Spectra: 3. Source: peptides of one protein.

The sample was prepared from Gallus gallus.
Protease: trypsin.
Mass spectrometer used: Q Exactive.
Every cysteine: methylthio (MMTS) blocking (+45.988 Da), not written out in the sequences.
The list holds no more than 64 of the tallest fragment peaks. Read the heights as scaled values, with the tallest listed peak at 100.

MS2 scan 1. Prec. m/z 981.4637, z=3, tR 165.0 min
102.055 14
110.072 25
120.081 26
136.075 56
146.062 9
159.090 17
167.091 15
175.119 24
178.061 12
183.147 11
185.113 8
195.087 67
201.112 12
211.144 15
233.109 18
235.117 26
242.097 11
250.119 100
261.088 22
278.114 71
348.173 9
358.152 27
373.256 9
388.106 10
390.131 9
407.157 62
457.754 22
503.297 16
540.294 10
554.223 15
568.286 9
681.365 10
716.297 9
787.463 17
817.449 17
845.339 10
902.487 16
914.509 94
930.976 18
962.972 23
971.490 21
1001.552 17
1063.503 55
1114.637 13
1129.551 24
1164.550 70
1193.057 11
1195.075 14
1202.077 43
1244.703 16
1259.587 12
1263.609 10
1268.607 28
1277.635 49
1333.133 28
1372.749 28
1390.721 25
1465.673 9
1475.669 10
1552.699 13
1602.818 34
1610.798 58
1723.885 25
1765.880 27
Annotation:
102.06,Imm-E
110.07,Imm-H
120.08,Imm-F
136.08,Imm-Y
159.09,Imm-W
175.12,y1
235.12,PH internal
250.12,a2
261.09,b2-NH3
278.11,b2
390.13,b3-NH3
407.16,b3
457.75,y9^2
503.30,y5
554.22,b4
568.29,PHLGY internal
817.45,y8
914.51,y9
930.98,y17^2
1063.50,y10
1129.55,y20^2
1164.55,y11
1195.08,y21^2
1268.61,y22^2
1277.64,y12
1333.13,y23^2
1390.72,y13
1610.80,y15
1723.89,y16
Ranking: {"NYEFMWNPHLGYILTCPSNLGTGLR": 0.99}
Probable second peptide in the scan: GHYTEGAELVDSVLDVVR (2+, m/z 979.99): b2 195.09, b3 358.15, y3 373.26, b7 716.30, y7 787.46, b8 845.34, y8 902.49

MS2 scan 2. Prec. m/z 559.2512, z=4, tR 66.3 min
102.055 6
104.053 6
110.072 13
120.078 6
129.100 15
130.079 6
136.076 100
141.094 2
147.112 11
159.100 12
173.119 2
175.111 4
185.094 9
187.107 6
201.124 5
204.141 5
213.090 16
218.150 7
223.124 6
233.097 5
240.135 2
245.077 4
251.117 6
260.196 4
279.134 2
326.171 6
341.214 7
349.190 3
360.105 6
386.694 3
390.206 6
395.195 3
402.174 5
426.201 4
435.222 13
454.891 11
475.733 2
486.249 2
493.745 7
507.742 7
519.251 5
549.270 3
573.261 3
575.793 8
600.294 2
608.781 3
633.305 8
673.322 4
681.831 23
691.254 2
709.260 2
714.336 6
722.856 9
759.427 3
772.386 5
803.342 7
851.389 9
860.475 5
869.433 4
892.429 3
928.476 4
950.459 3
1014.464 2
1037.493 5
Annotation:
102.06,Imm-E
104.05,Imm-M
110.07,Imm-H
136.08,Imm-Y
147.11,y1
187.11,SV internal
201.12,y2-NH3
218.15,y2
245.08,DE internal
326.17,PDL internal
349.19,y3
360.11,DDE internal
426.20,y7^2
454.89,y12^3
475.73,y8^2
486.25,y4
519.25,y9^2
575.79,y10^2
600.29,y5
633.31,y11^2
673.32,y12-NH3^2
681.83,y12^2
691.25,b6-H2O
709.26,b6
714.34,y6
851.39,y7
950.46,y8
1037.49,y9
Ranking: {"YSVDDEYPDLSVHNNHMAK": 0.99}

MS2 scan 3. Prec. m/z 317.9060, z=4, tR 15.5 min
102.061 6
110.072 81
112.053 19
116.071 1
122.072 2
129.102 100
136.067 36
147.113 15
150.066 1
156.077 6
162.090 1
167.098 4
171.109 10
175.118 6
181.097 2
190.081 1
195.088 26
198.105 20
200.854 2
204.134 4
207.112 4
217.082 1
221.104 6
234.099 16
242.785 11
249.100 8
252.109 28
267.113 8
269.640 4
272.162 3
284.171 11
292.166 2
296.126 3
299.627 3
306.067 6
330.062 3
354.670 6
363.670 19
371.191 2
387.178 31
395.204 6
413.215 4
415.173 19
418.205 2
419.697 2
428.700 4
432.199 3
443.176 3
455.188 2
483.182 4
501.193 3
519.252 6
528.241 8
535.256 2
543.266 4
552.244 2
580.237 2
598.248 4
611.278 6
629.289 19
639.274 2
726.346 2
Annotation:
110.07,Imm-H
129.10,y1-H2O
147.11,y1
195.09,b2
198.11,y3-H2O^2
207.11,y3^2
217.08,TD internal
234.10,b3-H2O
242.79,y6^3
252.11,b3
284.17,y2
292.17,YK internal
354.67,y6-H2O^2
363.67,y6^2
371.19,b7^2
387.18,a4
395.20,y3-H2O
413.22,y3
415.17,b4
419.70,b8-H2O^2
428.70,b8^2
443.18,PTDE internal
483.18,TDEH internal
528.24,y4
543.27,b5
580.24,PTDEH internal
611.28,y5-H2O
629.29,y5
726.35,y6
Ranking: {"HGGYKPTDEHK": 0.99}

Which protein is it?
Creatine kinase B-type (CKB, P05122).

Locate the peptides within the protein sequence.
YSVDDEYPDLSVHNNHMAK (14-32), HGGYKPTDEHK (97-107), NYEFMWNPHLGYILTCPSNLGTGLR (268-292).

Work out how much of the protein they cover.
Residue count: 55 covered of 381 total (14%).